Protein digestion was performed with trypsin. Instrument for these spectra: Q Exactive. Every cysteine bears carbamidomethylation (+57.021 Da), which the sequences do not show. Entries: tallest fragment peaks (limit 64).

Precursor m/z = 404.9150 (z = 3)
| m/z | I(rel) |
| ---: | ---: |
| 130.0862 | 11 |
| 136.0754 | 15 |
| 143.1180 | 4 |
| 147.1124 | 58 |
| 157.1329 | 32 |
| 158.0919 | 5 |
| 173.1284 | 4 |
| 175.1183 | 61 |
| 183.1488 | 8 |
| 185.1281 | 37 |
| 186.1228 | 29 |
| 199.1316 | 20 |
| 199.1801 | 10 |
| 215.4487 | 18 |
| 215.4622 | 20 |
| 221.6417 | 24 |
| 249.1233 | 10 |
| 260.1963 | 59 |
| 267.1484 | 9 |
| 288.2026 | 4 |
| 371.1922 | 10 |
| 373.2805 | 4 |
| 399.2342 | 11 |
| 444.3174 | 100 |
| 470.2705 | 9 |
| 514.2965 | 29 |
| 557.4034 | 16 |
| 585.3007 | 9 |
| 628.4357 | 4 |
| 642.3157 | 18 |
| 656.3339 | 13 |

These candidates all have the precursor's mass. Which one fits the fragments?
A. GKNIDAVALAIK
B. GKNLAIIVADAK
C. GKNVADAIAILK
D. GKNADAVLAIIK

The peptide is GKNVADAIAILK (C). b and y ions that find a matching peak: 4 for A, 2 for B, 11 for C and 7 for D.

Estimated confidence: near certain
Interpreted peaks: y1-NH3+ (130.0862); y1+ (147.1124); int(AI-CO) (157.1329); int(AI) (185.1281); b2+ (186.1228); y2+ (260.1963); int(ADAI) (371.1922); y3+ (373.2805); b4+ (399.2342); y4+ (444.3174); b5+ (470.2705); y5+ (557.4034); b6+ (585.3007); y6+ (628.4357); b7+ (656.3339)